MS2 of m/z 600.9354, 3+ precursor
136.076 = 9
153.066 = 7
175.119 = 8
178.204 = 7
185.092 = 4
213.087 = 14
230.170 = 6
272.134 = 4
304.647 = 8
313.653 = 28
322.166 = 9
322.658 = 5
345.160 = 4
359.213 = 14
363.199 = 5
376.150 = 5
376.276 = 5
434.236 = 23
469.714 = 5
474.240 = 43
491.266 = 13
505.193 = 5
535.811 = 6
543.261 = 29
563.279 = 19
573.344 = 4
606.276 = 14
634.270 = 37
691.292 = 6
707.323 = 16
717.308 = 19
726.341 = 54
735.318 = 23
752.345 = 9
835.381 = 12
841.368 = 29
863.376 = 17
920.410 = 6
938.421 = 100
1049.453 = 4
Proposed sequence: (+229.16)-EDC(+57.02)TQPDYEATSR
ID confidence: very strong
Mods: a TMT 6/10/11-plex tag on the N-terminus and carbamidomethylation on C3 | Chemical formula: C70[13C]4H114N19[15N]O30S | Calculated mass: 1799.7835 Da | Precursor mass error: +0.5 ppm | Explained intensity: 77% | Bonds covered: 11 of 12 | From protein: Hydroxyproline dehydrogenase (Prodh2, Q8VCZ9) | Protein's organism: Mus musculus | Stretches of unproven order: T11-S12
Ions assigned:
136.076 = 9 [imm. Y]
153.066 = 7 [n/a]
175.119 = 8 [y1]
178.204 = 7 [n/a]
185.092 = 4 [PD-CO internal]
213.087 = 14 [PD internal]
230.170 = 6 [whole tag]
272.134 = 4 [n/a]
304.647 = 8 [n/a]
313.653 = 28 [n/a]
322.166 = 9 [n/a]
322.658 = 5 [n/a]
345.160 = 4 [n/a]
359.213 = 14 [b1]
363.199 = 5 [y3]
376.150 = 5 [PDY internal]
376.276 = 5 [n/a]
434.236 = 23 [y4]
469.714 = 5 [y8²⁺]
474.240 = 43 [b2]
491.266 = 13 [n/a]
505.193 = 5 [PDYE internal]
535.811 = 6 [n/a]
543.261 = 29 [n/a]
563.279 = 19 [y5]
573.344 = 4 [n/a]
606.276 = 14 [a3]
634.270 = 37 [b3]
691.292 = 6 [n/a]
707.323 = 16 [a4]
717.308 = 19 [b4-H2O]
726.341 = 54 [y6]
735.318 = 23 [b4]
752.345 = 9 [n/a]
835.381 = 12 [a5]
841.368 = 29 [y7]
863.376 = 17 [b5]
920.410 = 6 [y8-H2O]
938.421 = 100 [y8]
1049.453 = 4 [y9-NH3]

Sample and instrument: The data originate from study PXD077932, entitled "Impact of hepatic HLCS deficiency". This sample is of Mus musculus origin. Cleavage enzyme: trypsin. MS/MS on Orbitrap Fusion Lumos, fragmentation by HCD.